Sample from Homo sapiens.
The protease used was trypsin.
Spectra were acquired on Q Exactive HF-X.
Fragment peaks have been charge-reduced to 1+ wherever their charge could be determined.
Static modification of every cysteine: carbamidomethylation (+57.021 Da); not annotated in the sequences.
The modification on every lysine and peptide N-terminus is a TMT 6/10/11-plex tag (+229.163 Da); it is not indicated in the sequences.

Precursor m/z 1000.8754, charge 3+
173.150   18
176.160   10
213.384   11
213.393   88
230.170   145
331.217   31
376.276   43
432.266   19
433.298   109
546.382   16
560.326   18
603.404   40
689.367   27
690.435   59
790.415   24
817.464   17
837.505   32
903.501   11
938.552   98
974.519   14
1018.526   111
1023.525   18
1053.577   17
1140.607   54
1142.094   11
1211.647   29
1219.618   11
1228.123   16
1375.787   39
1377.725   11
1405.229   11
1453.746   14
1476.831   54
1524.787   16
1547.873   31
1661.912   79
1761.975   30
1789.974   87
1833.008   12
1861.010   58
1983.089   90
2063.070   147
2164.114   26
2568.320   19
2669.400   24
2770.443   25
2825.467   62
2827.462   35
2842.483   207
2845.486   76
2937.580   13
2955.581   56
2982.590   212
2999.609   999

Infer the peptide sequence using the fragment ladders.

Precursor neutral mass is 2999.604 Da (m/z 1000.8754, charge state 3+).

y fragments, read from the C-terminus, starting with one water and one proton (19.018):
y1 376.276: +357.258 = K(+229.16)
y2 433.298: +57.022 = G
y3 546.382: +113.084 = L/I
y4 603.404: +57.022 = G
y5 690.435: +87.031 = S
y6 837.505: +147.070 = F
y7 938.552: +101.047 = T
y8 1053.577: +115.025 = D
y9 1140.607: +87.030 = S
y10 1211.647: +71.040 = A
y12 1453.746: +242.099 = a gap consistent with N + Q
y13 1524.787: +71.041 = A
y15 1983.089: +458.302 = a gap consistent with K(+229.16) + T
Interval from the last y ion to the full peptide (MH+): 1017.52 = residues not identified by this step

The b ions, taken from the N-terminus, build up from a proton (1.007):
b1 331.217: +330.210 = T with the terminal +229.16
b2 432.266: +101.049 = T
b3 560.326: +128.060 = Q
b4 689.367: +129.041 = E
b5 790.415: +101.048 = T
b6 903.501: +113.086 = L/I
b7 1018.526: +115.025 = D
b8 1375.787: +357.261 = K(+229.16)
b9 1476.831: +101.044 = T
b10 1547.873: +71.042 = A
b11 1661.912: +114.039 = N
b12 1789.974: +128.062 = Q
b13 1861.010: +71.036 = A
b15 2063.070: +202.060 = a gap consistent with A + M, or D + S
b16 2164.114: +101.044 = T
b? 2568.320: +404.206 = residues not identified by this step
Gap from the last b ion to MH+ - H2O: 414.28 = a gap consistent with G + K(+229.16)

The spectrum is assigned to TTQETIDKTANQASDTFSGIGK, calculated mass 2999.602 Da. The mass differences alone cannot distinguish L from I.

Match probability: 0.99
Fragment ions:
mz,ion
230.170,whole tag
331.217,b1
376.276,y1
432.266,b2
433.298,y2
546.382,y3
560.326,b3
603.404,y4
689.367,b4
690.435,y5
790.415,b5
837.505,y6
903.501,b6
938.552,y7
974.519,b14++
1018.526,b7
1023.525,b15-NH3++
1053.577,y8
1140.607,y9
1211.647,y10
1219.618,b19-NH3++
1228.123,b19++
1375.787,b8
1453.746,y12
1476.831,b9
1524.787,y13
1547.873,b10
1661.912,b11
1761.975,a12
1789.974,b12
1833.008,a13
1861.010,b13
1983.089,y15
2063.070,b15
2164.114,b16
2568.320,b20